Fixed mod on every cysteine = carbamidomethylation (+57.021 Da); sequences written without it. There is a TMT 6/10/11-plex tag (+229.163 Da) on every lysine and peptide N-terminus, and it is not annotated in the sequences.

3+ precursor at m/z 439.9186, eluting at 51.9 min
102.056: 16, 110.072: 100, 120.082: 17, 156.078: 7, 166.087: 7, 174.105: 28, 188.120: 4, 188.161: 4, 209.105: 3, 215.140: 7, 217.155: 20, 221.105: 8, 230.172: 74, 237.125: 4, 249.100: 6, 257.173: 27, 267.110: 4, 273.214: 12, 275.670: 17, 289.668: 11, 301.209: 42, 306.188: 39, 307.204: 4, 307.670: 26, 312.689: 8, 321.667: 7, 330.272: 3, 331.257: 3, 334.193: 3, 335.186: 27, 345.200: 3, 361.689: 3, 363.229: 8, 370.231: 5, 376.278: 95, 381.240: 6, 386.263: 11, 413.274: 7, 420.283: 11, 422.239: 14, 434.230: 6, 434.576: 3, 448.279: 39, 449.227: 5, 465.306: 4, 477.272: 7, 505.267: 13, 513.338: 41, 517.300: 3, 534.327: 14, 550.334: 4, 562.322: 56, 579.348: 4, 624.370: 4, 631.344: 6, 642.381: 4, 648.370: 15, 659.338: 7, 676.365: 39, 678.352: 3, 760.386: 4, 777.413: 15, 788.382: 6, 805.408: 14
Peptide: AFNNEHK
Probability correct: 99%
Modifications: only the fixed ones; Explained intensity: 65%; Cleavages seen: 6 of 6; Protein match: ATP synthase F1 subunit delta (Dhaf_0958, B8FYD2); Measured neutral mass: 1316.734 Da; Residues whose order the peaks leave open: none
Fragment matches:
102.056  immonium E
110.072  immonium H
120.082  immonium F
230.172  tag ion
249.100  int. EH-H2O
257.173  y2++
267.110  int. EH
273.214  a1
301.209  b1
312.689  y3-H2O++
376.278  y1
420.283  a2
448.279  b2
513.338  y2
534.327  a3
562.322  b3
624.370  y3-H2O
642.381  y3
648.370  a4
659.338  b4-NH3
676.365  b4
777.413  a5
788.382  b5-NH3
805.408  b5

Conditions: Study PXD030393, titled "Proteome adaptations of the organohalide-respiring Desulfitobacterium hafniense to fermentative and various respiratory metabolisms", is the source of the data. Sample from Desulfitobacterium hafniense DCB-2. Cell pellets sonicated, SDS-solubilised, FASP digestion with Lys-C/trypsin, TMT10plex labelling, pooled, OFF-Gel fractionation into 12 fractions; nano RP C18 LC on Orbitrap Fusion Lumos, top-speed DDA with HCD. Sample details: strain: DCB-2; material: cells; extract: OFF-Gel peptide fraction; fraction: 10. Proteolytic enzyme: trypsin. Setup: Orbitrap Fusion Lumos, HCD.